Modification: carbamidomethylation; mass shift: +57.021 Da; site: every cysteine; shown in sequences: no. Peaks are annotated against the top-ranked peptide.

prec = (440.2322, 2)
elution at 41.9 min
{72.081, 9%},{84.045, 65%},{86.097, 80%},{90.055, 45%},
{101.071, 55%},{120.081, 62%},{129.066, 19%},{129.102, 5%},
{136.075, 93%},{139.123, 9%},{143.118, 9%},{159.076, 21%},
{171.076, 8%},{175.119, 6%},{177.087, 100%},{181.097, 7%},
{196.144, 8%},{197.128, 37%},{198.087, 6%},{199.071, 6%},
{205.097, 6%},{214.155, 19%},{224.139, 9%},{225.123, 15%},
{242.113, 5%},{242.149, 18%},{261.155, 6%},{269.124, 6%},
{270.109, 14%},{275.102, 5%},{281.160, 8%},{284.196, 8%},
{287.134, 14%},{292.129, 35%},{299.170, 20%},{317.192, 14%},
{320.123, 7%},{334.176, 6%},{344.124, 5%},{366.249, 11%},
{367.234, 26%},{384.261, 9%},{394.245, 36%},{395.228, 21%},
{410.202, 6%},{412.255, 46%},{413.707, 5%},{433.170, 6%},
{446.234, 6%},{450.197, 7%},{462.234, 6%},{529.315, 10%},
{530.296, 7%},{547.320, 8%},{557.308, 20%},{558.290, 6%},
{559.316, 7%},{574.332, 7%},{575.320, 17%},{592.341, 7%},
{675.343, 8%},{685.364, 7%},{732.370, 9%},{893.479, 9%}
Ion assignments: y_1 at 90.055 | y_2 at 177.087 | b_2 at 242.149 | b_3 at 299.170 | b_4 at 412.255 | b_5 at 575.320 | y_2-H2O at 159.076 | y_3-H2O at 287.134 | y_4-H2O at 450.197 | b_2-H2O at 224.139 | b_2-NH3 at 225.123 | b_3-H2O at 281.160 | b_4-H2O at 394.245 | b_4-NH3 at 395.228 | b_5-H2O at 557.308 | b_5-NH3 at 558.290 | b_6-H2O at 685.364 | a_1 at 101.071 | a_2 at 214.155 | a_4 at 384.261 | a_5 at 547.320 | internal LGL at 284.196 | internal YQ at 292.129 | internal GLY at 334.176 | internal GLYQ at 462.234 | imm. Q-NH3 at 84.045 | imm. L/I at 86.097 | imm. Y at 136.075
First choice: QLGLYQSA (prob. 0.99)
Formula: C39H62N10O13
Theoretical neutral mass: 878.4498 Da
Precursor error: +0.1 ppm
Backbone bonds with an ion: 6 of 7
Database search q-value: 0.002
Order taken from the database: Q1-L2

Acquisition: The sample was obtained from Sordaria macrospora. The sample: strain: R19027 (wild type); genotype: wild type; genome: PRJNA391581; material: mycelium; time: 7 days; medium: BMM liquid medium; method: trypsin digestion, pH 8. For digestion, trypsin was used.